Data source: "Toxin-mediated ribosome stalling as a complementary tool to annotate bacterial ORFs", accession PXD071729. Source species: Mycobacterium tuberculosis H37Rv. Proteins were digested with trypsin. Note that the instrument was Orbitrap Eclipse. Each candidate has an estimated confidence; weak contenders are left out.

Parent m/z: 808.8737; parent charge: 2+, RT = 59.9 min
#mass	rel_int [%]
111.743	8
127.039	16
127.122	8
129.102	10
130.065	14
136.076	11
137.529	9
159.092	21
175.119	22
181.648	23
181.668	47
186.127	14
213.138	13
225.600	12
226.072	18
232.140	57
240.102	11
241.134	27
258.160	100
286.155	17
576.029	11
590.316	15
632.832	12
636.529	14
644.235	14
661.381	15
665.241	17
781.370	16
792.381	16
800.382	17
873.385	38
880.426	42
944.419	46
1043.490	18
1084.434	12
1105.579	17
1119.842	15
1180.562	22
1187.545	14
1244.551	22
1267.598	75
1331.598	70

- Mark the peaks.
  y1	175.119
y7	873.385
y8	944.419
y9	1043.490
y11	1187.545
y12	1244.551
y13	1331.598
b2	286.155
y8-CH4SO	880.426
y12-CH4SO	1180.562
y13-CH4SO	1267.598
a2	258.160
Imm-Y	136.076
Imm-W	159.092

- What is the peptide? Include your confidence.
  WVSGGSVATYSEAM[Oxidation]R
ID confidence: 99%

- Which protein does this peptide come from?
  Trans-acting enoyl reductase (Rv2953, P9WGV5), residues 180 to 194.

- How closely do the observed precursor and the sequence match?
  m/z calculated: 808.8723. Resulting error: +1.7 ppm.

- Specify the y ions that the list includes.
  y1, y7, y8, y9, y11, y12 and y13.